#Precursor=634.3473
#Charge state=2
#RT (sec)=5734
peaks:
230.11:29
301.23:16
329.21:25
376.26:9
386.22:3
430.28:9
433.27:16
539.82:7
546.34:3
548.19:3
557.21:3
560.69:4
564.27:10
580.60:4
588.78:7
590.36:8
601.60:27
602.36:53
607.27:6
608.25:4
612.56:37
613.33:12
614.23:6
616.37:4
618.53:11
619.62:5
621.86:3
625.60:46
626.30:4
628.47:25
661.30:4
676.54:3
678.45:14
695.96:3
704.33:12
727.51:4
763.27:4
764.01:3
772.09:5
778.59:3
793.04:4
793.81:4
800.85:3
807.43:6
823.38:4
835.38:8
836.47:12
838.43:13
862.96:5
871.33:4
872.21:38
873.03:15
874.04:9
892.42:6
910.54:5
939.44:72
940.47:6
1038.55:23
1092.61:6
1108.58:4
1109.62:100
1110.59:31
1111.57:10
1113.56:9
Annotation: 376.26 = y1, 433.27 = y2, 564.27 = y3, 678.45 = y4, 838.43 = y5, 939.44 = y6, 329.21 = b1, 430.28 = b2, 590.36 = b3, 704.33 = b4, 835.38 = b5, 892.42 = b6, 546.34 = y3-H2O, 661.30 = y4-NH3, 301.23 = a1, 807.43 = a5, 625.60 = prec-H2O^2+, 940.47 = y6 13C
Sequence: [+229.1629]-VTC[+57.0215]NMGK[+229.1629]
Reliability: very strong
Modified residues: a TMT 6/10/11-plex tag on the N-terminus, carbamidomethylation on C3 and a TMT 6/10/11-plex tag on K7 | Molecular formula: C47[13C]8H96N12[15N]2O15S2 | Calculated monoisotopic mass: 1266.6830 Da | Precursor mass error: -2.3 ppm | Share of listed intensity explained: 33% | Backbone bonds with an ion: 6 of 6 | Residues whose order the peaks leave open: none

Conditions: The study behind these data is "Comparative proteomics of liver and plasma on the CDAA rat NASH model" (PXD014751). Sample source (organism): Rattus norvegicus. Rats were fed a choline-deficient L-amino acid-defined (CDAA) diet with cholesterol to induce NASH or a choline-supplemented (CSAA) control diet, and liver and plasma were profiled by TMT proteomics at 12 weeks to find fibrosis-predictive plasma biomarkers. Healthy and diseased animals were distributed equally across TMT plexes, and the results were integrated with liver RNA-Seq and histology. Conditions of this sample: strain: Han Wistar (RjHan:WI); time: 12 weeks on diet; diet: CDAA and CSAA animals mixed in one TMT plex. Cleaved with trypsin. MS2 spectra: CID, acquired on Orbitrap Fusion Lumos. Fragment m/z values are accurate only to about 0.5.